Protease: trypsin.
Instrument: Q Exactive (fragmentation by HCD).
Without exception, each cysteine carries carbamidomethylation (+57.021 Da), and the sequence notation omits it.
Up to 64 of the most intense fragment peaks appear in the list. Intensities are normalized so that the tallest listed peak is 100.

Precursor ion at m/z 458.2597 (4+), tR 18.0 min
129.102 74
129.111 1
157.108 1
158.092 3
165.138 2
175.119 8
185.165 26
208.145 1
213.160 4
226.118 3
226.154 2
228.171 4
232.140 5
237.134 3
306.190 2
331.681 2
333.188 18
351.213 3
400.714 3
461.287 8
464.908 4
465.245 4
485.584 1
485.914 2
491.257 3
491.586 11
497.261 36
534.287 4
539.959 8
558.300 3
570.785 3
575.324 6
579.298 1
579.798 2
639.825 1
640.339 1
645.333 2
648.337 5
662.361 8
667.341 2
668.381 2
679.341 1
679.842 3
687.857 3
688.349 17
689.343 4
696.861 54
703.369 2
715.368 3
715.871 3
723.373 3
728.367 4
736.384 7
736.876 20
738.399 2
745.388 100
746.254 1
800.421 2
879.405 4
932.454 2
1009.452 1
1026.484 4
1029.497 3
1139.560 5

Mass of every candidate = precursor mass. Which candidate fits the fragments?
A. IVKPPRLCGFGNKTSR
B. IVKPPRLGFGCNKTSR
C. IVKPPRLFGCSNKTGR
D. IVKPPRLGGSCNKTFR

IVKPPRLFGCSNKTGR, choice C.

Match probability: 0.99
Fragment assignments: 745.388 = y13(2+), 696.861 = y12(2+), 497.261 = y13(3+), 185.165 = a2, 736.876 = y13-NH3(2+), 333.188 = y3, 688.349 = y12-NH3(2+), 175.119 = y1, 461.287 = y4, 539.959 = y14(3+), 662.361 = y6, 736.384 = y13-H2O(2+), 575.324 = y5, 232.140 = y2, 1139.560 = y10, 648.337 = y11(2+), 213.160 = b2, 879.405 = y8, 1026.484 = y9, 228.171 = VK internal, 465.245 = y12(3+)+i, 464.908 = y12(3+), 687.857 = y12-H2O(2+), 351.213 = PPR internal, 558.300 = y5-NH3, 158.092 = y1-NH3, 800.421 = y14-H2O(2+), 645.333 = y6-NH3, 331.681 = y6(2+), 226.154 = KP internal, 1009.452 = y9-NH3, 639.825 = y11-NH3(2+), 157.108 = y1-H2O